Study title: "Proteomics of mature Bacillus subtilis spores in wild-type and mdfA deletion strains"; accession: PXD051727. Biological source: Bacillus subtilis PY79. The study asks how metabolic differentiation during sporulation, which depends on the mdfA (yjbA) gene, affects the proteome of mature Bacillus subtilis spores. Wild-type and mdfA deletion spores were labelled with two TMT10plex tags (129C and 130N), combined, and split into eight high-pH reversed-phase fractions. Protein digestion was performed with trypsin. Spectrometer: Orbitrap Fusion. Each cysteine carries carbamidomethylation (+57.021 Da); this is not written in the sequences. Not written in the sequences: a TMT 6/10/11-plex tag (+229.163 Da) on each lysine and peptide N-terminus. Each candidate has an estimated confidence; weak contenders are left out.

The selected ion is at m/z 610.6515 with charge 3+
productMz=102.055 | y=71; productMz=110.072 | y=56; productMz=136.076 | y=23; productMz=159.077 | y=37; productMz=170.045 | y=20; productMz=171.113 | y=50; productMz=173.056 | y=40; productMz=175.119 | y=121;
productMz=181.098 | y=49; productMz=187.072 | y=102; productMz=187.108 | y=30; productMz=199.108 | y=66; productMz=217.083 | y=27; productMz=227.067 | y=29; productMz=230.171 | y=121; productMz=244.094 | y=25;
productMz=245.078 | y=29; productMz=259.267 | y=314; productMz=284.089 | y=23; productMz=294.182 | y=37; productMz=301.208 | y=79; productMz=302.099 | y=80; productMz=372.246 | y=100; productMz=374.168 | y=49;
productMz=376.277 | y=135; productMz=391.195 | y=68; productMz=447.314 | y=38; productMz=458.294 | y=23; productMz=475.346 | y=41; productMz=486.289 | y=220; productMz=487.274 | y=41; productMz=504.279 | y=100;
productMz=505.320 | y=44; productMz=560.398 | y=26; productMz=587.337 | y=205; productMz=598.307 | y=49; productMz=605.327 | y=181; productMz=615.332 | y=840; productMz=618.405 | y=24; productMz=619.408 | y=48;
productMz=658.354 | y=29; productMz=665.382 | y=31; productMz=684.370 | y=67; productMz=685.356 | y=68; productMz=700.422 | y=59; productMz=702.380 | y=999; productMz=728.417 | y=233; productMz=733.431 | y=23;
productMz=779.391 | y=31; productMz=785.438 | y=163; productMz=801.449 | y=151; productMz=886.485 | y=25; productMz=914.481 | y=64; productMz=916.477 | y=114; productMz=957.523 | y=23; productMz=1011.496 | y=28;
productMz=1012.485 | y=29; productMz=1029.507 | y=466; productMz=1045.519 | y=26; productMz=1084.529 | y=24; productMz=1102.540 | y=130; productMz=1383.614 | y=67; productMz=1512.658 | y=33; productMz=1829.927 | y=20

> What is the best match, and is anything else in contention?
AANELGEDVPTISER
Est. probability: 0.99
Other contenders: none found

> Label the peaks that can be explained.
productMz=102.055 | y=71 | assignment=imm(E); productMz=110.072 | y=56 | assignment=none; productMz=136.076 | y=23 | assignment=none; productMz=159.077 | y=37 | assignment=internal-GE-CO; productMz=170.045 | y=20 | assignment=none; productMz=171.113 | y=50 | assignment=internal-LG; productMz=173.056 | y=40 | assignment=none; productMz=175.119 | y=121 | assignment=y(1);
productMz=181.098 | y=49 | assignment=internal-PT-H2O; productMz=187.072 | y=102 | assignment=internal-GE; productMz=187.108 | y=30 | assignment=none; productMz=199.108 | y=66 | assignment=internal-PT; productMz=217.083 | y=27 | assignment=internal-SE; productMz=227.067 | y=29 | assignment=internal-ED-H2O; productMz=230.171 | y=121 | assignment=tag ion; productMz=244.094 | y=25 | assignment=internal-NE;
productMz=245.078 | y=29 | assignment=internal-ED; productMz=259.267 | y=314 | assignment=none; productMz=284.089 | y=23 | assignment=internal-GED-H2O; productMz=294.182 | y=37 | assignment=none; productMz=301.208 | y=79 | assignment=b(1); productMz=302.099 | y=80 | assignment=internal-GED; productMz=372.246 | y=100 | assignment=b(2); productMz=374.168 | y=49 | assignment=y(3)-NH3;
productMz=376.277 | y=135 | assignment=none; productMz=391.195 | y=68 | assignment=y(3); productMz=447.314 | y=38 | assignment=none; productMz=458.294 | y=23 | assignment=a(3); productMz=475.346 | y=41 | assignment=none; productMz=486.289 | y=220 | assignment=b(3); productMz=487.274 | y=41 | assignment=none; productMz=504.279 | y=100 | assignment=y(4);
productMz=505.320 | y=44 | assignment=none; productMz=560.398 | y=26 | assignment=none; productMz=587.337 | y=205 | assignment=a(4); productMz=598.307 | y=49 | assignment=b(4)-NH3; productMz=605.327 | y=181 | assignment=y(5); productMz=615.332 | y=840 | assignment=b(4); productMz=618.405 | y=24 | assignment=none; productMz=619.408 | y=48 | assignment=none;
productMz=658.354 | y=29 | assignment=none; productMz=665.382 | y=31 | assignment=none; productMz=684.370 | y=67 | assignment=y(6)-H2O; productMz=685.356 | y=68 | assignment=y(6)-NH3; productMz=700.422 | y=59 | assignment=a(5); productMz=702.380 | y=999 | assignment=y(6); productMz=728.417 | y=233 | assignment=b(5); productMz=733.431 | y=23 | assignment=none;
productMz=779.391 | y=31 | assignment=none; productMz=785.438 | y=163 | assignment=b(6); productMz=801.449 | y=151 | assignment=y(7); productMz=886.485 | y=25 | assignment=a(7); productMz=914.481 | y=64 | assignment=b(7); productMz=916.477 | y=114 | assignment=y(8); productMz=957.523 | y=23 | assignment=none; productMz=1011.496 | y=28 | assignment=b(8)-H2O;
productMz=1012.485 | y=29 | assignment=b(8)-NH3; productMz=1029.507 | y=466 | assignment=b(8); productMz=1045.519 | y=26 | assignment=y(9); productMz=1084.529 | y=24 | assignment=y(10)-H2O; productMz=1102.540 | y=130 | assignment=y(10); productMz=1383.614 | y=67 | assignment=none; productMz=1512.658 | y=33 | assignment=none; productMz=1829.927 | y=20 | assignment=none

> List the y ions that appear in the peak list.
y1, y3, y4, y5, y6, y7, y8, y9 and y10.

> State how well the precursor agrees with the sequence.
The error is -2.3 ppm, given a calculated m/z of 610.6529.